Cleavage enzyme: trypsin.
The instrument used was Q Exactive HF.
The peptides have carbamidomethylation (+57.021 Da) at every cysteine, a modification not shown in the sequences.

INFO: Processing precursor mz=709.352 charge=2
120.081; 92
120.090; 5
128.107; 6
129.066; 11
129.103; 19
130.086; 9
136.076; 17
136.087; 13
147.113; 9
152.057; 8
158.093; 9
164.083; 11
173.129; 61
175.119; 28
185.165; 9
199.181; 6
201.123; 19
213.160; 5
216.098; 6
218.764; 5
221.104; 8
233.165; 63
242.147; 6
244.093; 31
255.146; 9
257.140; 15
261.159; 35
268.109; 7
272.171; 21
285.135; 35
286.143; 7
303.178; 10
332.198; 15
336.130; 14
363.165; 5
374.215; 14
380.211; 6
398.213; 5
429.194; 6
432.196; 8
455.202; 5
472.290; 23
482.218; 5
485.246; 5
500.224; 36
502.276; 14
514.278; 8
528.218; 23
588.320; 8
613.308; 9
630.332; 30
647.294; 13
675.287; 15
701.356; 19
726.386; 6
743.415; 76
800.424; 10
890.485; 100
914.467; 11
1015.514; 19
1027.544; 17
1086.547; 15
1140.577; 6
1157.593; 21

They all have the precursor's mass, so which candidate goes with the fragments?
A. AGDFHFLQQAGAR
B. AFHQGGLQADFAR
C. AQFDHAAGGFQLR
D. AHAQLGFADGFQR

Choose A, AGDFHFLQQAGAR.

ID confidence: 99%
Annotated peaks: y1 +R (175.119); y3 +GA (303.178); y4 +A (374.215); y5 +Q (502.276); y6 +Q (630.332); y7 +L (743.415); y8 +F (890.485); y9 +H (1027.544); y9 2+ (514.278); b2 +AG (129.066); b3 +D (244.093); b5 +FH (528.218); b6 +F (675.287); y1-NH3 (158.093); y5-NH3 (485.246); y6-NH3 (613.308); y7-NH3 (726.386); y10-NH3 (1157.593); a3 (216.098); a5 (500.224); a6 (647.294); int FH-CO (257.140); int FH (285.135); imm F (120.081)
Looks chimeric with: FIAATNVNDTVPR, charge 2, m/z 709.38; its peaks: b2 (261.159); y2 (272.171); b3 (332.198); y4 (472.290); y6 (701.356); y7 (800.424); y8 (914.467); y9 (1015.514); y10 (1086.547)